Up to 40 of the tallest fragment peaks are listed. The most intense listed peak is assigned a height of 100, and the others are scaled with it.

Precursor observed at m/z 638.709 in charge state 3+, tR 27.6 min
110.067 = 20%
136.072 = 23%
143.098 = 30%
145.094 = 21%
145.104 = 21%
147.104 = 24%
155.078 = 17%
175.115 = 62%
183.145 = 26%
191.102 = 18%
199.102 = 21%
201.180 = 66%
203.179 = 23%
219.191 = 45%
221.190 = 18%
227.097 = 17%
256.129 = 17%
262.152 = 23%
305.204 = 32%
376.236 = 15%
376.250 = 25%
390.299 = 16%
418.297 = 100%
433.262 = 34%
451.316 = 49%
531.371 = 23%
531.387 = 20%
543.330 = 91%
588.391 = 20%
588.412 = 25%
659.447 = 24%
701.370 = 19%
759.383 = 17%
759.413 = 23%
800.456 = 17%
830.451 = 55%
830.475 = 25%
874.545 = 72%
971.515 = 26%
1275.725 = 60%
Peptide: (itraq8)-LIGATNPLASEPGTIR [very high, 99%]
Molecular formula: C77[13C]7H144N23[15N]O26; Bond coverage: 8 of 15; Neutral mass: 1913.105 Da
Peak assignments:
110.067 = 20% "?"
136.072 = 23% "?"
143.098 = 30% "?"
145.094 = 21% "?"
145.104 = 21% "?"
147.104 = 24% "?"
155.078 = 17% "?"
175.115 = 62% "?"
183.145 = 26% "?"
191.102 = 18% "?"
199.102 = 21% "?"
201.180 = 66% "?"
203.179 = 23% "?"
219.191 = 45% "?"
221.190 = 18% "?"
227.097 = 17% "?"
256.129 = 17% "?"
262.152 = 23% "?"
305.204 = 32% "?"
376.236 = 15% "?"
376.250 = 25% "?"
390.299 = 16% "a1"
418.297 = 100% "b1"
433.262 = 34% "?"
451.316 = 49% "?"
531.371 = 23% "?"
531.387 = 20% "b2"
543.330 = 91% "y5"
588.391 = 20% "?"
588.412 = 25% "b3"
659.447 = 24% "b4"
701.370 = 19% "?"
759.383 = 17% "?"
759.413 = 23% "y7"
800.456 = 17% "?"
830.451 = 55% "y8"
830.475 = 25% "?"
874.545 = 72% "b6"
971.515 = 26% "?"
1275.725 = 60% "?"

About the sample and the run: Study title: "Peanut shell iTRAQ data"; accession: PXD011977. Sample from Arachis hypogaea. Experimental condition: run type: fraction series; material: shell; extract: high-pH reversed-phase peptide fraction; itraq channels: mixed treatment conditions. Digestion of the proteins employed trypsin. Instrument used: TripleTOF 5600.